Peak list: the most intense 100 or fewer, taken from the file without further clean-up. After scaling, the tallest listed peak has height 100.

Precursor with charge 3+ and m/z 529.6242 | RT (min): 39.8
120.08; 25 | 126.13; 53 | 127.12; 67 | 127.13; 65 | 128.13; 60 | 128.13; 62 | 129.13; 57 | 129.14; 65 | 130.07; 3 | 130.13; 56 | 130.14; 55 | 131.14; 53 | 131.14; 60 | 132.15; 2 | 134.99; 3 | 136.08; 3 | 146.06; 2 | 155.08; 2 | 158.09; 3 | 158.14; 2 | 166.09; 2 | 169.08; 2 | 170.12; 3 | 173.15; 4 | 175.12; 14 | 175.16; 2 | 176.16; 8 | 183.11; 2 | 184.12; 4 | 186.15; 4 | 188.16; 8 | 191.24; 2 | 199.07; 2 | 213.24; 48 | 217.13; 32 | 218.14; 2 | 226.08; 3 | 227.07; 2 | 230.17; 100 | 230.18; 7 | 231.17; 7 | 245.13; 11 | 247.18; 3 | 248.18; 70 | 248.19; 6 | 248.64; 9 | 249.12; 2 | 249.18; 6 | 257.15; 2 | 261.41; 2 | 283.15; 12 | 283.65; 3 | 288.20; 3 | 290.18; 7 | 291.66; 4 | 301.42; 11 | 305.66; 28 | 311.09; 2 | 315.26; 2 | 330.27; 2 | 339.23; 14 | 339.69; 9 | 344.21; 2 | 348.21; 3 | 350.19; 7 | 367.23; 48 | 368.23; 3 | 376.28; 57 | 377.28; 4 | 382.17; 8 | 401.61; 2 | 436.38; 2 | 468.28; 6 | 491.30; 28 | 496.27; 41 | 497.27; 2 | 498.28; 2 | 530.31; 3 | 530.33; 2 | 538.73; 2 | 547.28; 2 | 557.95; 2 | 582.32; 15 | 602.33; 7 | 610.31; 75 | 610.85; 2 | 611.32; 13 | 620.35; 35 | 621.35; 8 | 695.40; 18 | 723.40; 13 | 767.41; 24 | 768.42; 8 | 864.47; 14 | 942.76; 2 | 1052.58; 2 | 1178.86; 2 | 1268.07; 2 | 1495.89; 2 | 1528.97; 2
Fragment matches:
120.08 → imm F
126.13 → reporter ion
127.12 → reporter ion
127.13 → reporter ion
128.13 → reporter ion
128.13 → reporter ion
129.13 → reporter ion
129.14 → reporter ion
130.13 → reporter ion
130.14 → reporter ion
131.14 → reporter ion
131.14 → reporter ion
132.15 → reporter ion isotope
184.12 → b1^2
217.13 → internal PF-CO
218.14 → internal PF-CO isotope
230.17 → intact tag
231.17 → intact tag isotope
245.13 → internal PF
248.64 → b2^2
305.66 → b3^2
339.23 → a1
367.23 → b1
368.23 → b1 isotope
376.28 → y1
377.28 → y1 isotope
468.28 → a2
491.30 → y2
496.27 → b2
497.27 → b2 isotope
582.32 → a3
602.33 → y3-H2O
610.31 → b3
611.32 → b3 isotope
620.35 → y3
621.35 → y3 isotope
695.40 → a4
723.40 → b4
767.41 → y4
768.42 → y4 isotope
864.47 → y5
Assignment: [TMT6plex]-HENIPFEDK[TMT6plex] (prob. 0.99)
Modified residues: a TMT 6/10/11-plex tag on the N-terminus and a TMT 6/10/11-plex tag on K9 | Chemical formula: C66[13C]8H113N15[15N]2O21 | Theoretical neutral mass: 1585.8506 Da | Mass error: +0.1 ppm | Matched intensity: 80% | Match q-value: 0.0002 | Protein match: N-acetylneuraminate (7)9-O-acetyltransferase (Casd1, Q7TN73) | Position in protein: 118-126 | Precursor neutral mass: 1585.851 Da | Order not fixed by the main ion series: none

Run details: In terms of species, the sample is from Mus musculus. Sample conditions: run type: fraction series; material: hippocampus; time: 12 months of age; extract: RIPA-insoluble fraction (8 M urea, 2% SDS); tmt mix: wild type and N40K transgenic; fraction: 30. The proteins underwent trypsin digestion. Instrument: Q Exactive HF (fragmentation by HCD).